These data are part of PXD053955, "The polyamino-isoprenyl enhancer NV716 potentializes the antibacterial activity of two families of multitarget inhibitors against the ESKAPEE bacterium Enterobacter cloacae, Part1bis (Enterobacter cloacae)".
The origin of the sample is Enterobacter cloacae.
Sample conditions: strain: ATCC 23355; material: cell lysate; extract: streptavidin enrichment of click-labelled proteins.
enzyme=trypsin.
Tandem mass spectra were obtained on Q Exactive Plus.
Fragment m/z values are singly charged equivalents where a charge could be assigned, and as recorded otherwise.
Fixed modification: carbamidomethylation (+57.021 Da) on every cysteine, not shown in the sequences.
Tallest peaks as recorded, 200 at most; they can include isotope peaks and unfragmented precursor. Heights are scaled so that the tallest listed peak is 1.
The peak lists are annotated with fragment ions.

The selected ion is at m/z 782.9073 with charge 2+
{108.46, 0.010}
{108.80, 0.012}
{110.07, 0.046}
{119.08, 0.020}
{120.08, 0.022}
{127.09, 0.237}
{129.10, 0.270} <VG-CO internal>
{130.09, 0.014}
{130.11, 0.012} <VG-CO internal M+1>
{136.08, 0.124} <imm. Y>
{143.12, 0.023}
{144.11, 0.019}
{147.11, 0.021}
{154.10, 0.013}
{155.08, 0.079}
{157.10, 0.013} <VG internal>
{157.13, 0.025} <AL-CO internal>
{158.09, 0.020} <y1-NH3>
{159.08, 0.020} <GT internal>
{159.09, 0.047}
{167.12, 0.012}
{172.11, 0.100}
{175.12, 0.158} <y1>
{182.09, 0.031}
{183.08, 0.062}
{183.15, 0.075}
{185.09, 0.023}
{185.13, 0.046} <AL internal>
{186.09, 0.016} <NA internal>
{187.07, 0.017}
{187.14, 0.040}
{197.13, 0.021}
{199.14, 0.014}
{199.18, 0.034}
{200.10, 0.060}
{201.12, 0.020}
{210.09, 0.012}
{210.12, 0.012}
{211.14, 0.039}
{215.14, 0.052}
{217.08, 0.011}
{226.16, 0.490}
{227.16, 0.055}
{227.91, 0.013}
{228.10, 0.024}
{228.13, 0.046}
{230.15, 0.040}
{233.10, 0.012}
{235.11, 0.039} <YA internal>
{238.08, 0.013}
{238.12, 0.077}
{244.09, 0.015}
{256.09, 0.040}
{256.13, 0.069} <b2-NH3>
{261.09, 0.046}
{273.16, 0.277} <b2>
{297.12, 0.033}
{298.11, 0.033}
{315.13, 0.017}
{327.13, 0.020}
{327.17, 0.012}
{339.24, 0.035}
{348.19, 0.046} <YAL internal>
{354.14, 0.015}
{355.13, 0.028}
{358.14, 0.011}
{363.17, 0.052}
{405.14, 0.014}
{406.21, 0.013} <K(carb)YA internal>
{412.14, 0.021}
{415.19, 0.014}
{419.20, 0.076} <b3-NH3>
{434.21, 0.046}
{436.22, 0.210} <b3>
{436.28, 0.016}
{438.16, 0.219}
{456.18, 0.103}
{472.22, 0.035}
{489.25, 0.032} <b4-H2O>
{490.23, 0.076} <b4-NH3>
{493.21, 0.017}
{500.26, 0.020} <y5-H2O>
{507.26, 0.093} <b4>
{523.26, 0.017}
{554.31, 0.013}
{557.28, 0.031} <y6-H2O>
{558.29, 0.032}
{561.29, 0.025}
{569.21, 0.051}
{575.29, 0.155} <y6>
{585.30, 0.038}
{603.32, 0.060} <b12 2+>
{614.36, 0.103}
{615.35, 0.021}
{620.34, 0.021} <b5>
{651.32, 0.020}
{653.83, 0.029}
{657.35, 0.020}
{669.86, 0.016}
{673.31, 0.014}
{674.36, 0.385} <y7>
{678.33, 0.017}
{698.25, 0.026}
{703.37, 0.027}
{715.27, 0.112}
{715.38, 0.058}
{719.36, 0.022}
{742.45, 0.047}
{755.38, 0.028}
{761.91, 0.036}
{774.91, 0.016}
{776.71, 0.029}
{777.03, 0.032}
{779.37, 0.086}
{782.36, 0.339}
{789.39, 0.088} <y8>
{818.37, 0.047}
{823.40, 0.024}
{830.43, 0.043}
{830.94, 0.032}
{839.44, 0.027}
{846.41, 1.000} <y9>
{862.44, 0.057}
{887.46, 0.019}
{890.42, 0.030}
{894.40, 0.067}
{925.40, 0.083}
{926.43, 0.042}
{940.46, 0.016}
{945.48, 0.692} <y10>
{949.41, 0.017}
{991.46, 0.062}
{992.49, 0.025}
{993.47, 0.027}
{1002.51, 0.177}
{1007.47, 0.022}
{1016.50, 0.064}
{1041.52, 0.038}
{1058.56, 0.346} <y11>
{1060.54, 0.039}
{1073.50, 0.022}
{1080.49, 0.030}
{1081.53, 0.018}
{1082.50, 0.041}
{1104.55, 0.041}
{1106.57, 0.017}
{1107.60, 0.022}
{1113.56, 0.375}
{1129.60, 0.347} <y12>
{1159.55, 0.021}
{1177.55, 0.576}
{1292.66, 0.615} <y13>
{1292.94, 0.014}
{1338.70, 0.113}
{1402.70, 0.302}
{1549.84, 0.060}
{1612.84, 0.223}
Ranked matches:
#1 TK(carb)YALVGDVGGTNAR, very likely, 85%
PTMs: carbamylation on K2; Calculated monoisotopic mass: 1563.8005 Da; Precursor mass error: -0.3 ppm; Intensity explained: 44%